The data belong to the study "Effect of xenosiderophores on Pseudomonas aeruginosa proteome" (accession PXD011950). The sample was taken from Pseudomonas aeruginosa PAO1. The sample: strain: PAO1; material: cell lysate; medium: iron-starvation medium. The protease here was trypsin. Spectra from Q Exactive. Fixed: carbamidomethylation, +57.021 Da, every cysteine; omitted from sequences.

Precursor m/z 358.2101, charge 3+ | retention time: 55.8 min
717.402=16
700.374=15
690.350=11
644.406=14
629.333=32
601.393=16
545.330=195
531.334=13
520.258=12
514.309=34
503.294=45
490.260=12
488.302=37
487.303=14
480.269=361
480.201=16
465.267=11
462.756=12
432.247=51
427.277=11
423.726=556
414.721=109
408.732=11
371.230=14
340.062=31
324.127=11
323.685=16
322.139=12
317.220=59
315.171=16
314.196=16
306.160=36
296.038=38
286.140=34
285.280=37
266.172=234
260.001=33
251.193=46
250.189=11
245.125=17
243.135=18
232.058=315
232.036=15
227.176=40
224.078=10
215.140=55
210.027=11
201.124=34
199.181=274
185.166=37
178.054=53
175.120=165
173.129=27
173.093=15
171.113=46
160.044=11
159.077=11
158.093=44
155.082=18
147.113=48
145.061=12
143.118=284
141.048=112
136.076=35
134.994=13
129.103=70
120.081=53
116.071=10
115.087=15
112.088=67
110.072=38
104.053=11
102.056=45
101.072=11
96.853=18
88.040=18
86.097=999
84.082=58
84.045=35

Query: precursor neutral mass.
Evaluating 3 × (m/z − 1.00728) gives 1071.608 Da.

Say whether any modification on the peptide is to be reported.
Negative.

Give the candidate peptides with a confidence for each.
LLEADSIRR
Estimated probability: 0.99

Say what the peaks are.
84.045  imm E-H2O
86.097  imm L/I
88.040  imm D
102.056  imm E
112.088  imm R-NH3
158.093  y(1)-NH3
173.129  SI-CO internal
175.120  y(1)
199.181  a(2)
201.124  SI internal
215.140  LE-CO internal
227.176  b(2)
243.135  LE internal
266.172  y(4)++
314.196  y(2)-NH3
315.171  y(5)-NH3++
323.685  y(5)++
414.721  y(7)-H2O++
423.726  y(7)++
427.277  y(3)-NH3
480.269  y(8)++
514.309  y(4)-NH3
531.334  y(4)
629.333  y(5)-NH3
700.374  y(6)-NH3
717.402  y(6)

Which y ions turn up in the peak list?
y1, y4, y5, y6, y7 and y8.